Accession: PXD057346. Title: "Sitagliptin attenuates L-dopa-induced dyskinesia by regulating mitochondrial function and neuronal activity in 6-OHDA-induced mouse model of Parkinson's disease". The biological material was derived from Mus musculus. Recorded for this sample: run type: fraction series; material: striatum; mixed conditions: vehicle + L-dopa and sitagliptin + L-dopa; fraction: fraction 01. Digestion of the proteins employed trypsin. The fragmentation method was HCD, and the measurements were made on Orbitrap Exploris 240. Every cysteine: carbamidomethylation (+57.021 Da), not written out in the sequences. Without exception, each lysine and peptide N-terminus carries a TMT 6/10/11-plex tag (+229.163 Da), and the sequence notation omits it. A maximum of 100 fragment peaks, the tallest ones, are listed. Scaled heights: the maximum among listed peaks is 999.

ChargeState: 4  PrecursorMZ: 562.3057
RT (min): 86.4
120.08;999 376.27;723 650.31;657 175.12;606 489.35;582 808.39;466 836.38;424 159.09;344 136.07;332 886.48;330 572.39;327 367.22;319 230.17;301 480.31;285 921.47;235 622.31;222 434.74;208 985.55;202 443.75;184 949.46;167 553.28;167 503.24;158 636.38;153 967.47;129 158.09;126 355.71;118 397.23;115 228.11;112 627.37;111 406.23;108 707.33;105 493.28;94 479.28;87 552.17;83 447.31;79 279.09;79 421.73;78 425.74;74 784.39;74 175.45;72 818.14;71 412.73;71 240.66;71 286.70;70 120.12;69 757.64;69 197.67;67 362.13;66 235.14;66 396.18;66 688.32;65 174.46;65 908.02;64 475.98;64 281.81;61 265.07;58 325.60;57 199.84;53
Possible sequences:
  HLFTTGVVYDTFM[+15.9949]LK [99%]
Mods: oxidation on M13; Calculated mass: 2245.2223 Da; Explained intensity: 49%; Source protein: Histone deacetylase 5 (Hdac5, Q9Z2V6); Taxon: Mus musculus; Stretches of unproven order: T4-G6, V8-F12
Ions assigned: 120.08 Imm-F; 136.07 Imm-Y; 230.17 intact tag; 240.66 b2++; 279.09 internal YD; 355.71 b4-H2O++; 367.22 b1; 376.27 y1; 406.23 b5-H2O++; 434.74 b6-H2O++; 443.75 b6++; 480.31 b2; 489.35 y2; 493.28 b7++; 572.39 y3-CH4SO; 627.37 b3; 636.38 y3; 886.48 b6; 985.55 b7